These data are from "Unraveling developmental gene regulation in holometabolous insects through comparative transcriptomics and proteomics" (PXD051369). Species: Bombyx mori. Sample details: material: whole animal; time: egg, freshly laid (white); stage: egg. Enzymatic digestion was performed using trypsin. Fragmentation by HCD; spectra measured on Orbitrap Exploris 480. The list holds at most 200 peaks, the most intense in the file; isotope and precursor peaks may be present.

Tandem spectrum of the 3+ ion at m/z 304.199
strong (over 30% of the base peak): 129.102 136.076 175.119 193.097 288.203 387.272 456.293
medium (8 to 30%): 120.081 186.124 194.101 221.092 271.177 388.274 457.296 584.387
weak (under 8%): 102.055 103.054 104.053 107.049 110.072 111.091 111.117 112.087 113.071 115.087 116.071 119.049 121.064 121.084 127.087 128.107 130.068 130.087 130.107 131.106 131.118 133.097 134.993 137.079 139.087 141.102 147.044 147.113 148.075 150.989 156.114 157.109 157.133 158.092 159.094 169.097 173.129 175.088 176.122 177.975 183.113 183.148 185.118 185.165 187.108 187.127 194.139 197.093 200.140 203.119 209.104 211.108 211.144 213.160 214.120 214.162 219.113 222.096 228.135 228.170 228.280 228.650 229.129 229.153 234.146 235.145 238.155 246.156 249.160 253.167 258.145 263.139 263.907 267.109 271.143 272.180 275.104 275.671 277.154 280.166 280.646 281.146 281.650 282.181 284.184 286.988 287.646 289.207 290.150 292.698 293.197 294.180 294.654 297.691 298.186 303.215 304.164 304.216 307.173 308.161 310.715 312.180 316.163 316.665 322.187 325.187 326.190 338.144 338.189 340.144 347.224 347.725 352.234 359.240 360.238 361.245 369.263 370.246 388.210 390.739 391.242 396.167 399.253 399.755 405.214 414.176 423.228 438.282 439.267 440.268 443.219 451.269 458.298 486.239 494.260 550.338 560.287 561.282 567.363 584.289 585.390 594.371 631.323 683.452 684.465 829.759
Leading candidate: LNVKPIAR
How sure: very strong, 99%
PTMs: none | Intensity explained: 23% | Cleavages seen: 7 of 7 | Neutral mass: 909.575 Da | Stretches of unproven order: none
Fragment matches:
y1	175.119
y2	246.156
y3	359.240
y4	456.293
y4++	228.650
y5	584.387
y5++	292.698
y6	683.452
y7++	399.253
b2	228.135
y1-H2O	157.109
y1-NH3	158.092
y2-NH3	229.129
y4-H2O	438.282
y4-NH3	439.267
y5-NH3	567.363
y5-NH3++	284.184
y7-NH3++	390.739
b2-NH3	211.108
a2	200.140
int. PIA	282.181
immonium R-NH3	112.087
y1 13C	176.122
y4++ 13C	229.153
y5++ 13C	293.197
y7-NH3++ 13C	391.242
y7++ 13C	399.755
y4-NH3 13C	440.268
y4 13C	457.296
y4 13C2	458.298
y5 13C	585.390